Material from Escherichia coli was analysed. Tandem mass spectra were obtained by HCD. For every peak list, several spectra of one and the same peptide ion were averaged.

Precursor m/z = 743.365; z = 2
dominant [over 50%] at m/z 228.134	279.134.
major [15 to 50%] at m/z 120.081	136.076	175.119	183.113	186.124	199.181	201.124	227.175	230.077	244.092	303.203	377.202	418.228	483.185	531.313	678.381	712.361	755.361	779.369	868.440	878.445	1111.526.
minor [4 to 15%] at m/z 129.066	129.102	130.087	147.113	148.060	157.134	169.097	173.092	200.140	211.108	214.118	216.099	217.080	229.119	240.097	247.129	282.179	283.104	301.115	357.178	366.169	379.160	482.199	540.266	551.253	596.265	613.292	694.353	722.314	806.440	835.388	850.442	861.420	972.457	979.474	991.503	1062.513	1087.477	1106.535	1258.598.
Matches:
1. LNFDQLSQYTEK (prob. 99%)
Chemical formula: C66H100N16O23
Matched intensity: 28%
Peak labels:
  120.081 imm(F)
  129.102 y1-18
  130.087 y1-17
  136.076 imm(Y)
  147.113 y1
  200.140 a2
  211.108 b2-17
  228.134 b2
  357.178 DQL internal
  377.202 y3
  379.160 SQY internal
  540.266 y4
  755.361 y6
  868.440 y7
  979.474 y8-17
  1111.526 y9
  1258.598 y10